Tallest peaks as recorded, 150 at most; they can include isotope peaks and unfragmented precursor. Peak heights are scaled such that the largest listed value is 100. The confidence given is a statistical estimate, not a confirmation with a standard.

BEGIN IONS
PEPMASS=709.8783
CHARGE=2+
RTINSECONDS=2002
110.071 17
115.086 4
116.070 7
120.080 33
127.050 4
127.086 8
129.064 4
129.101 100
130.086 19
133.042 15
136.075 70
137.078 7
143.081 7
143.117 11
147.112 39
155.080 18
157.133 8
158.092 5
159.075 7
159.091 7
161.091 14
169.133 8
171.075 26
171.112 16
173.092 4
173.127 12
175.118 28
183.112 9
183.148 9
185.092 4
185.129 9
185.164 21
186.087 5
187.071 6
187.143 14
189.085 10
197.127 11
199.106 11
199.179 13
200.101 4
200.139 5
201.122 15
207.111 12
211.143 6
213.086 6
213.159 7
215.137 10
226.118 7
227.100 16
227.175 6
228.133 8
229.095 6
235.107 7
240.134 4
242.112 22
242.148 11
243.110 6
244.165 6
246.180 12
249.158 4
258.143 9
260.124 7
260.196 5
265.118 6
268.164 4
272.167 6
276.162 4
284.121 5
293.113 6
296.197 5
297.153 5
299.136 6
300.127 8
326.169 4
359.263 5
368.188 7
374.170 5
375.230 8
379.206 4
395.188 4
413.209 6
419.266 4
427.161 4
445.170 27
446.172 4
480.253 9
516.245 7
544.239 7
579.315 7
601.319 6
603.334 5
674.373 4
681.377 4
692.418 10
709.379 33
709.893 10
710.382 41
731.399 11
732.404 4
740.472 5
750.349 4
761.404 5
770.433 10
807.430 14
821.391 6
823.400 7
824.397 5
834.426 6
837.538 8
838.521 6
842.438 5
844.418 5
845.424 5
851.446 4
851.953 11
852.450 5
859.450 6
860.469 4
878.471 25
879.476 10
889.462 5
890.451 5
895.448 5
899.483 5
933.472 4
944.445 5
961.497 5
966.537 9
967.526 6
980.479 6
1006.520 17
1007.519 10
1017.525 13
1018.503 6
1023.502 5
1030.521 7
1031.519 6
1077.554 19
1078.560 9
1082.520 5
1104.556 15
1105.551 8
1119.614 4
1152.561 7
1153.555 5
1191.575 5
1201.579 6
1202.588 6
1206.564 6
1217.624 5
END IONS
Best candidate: LGGNAQADIVTFGR
Confidence: fairly confident
PTMs: none
Calculated mass: 1417.7314 Da
Mass error: +7.5 ppm
Cleavages seen: 11 of 13
Measured neutral mass: 1417.742 Da
Identified fragments:
ion	m/z
imm. F	120.080
a2	143.117
y1-NH3	158.092
b2	171.112
y1	175.118
a3	200.139
b3	228.133
y3	379.206
b5	413.209
y4	480.253
y5	579.315
y6	692.418
y7	807.430
b9-NH3	823.400
b9-NH3 iso1	824.397
y8-H2O	860.469
y8	878.471
y8 iso1	879.476
y9	1006.520
y9 iso1	1007.519
b11-NH3	1023.502
y10	1077.554
y10 iso1	1078.560

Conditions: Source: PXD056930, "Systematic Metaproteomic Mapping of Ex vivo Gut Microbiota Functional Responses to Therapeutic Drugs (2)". The sample: organism: human gut metagenome; material: feces (ex vivo cultured gut microbiota). The enzyme used for digestion was trypsin. The instrument in this experiment was Orbitrap Exploris 480; ions were fragmented by HCD.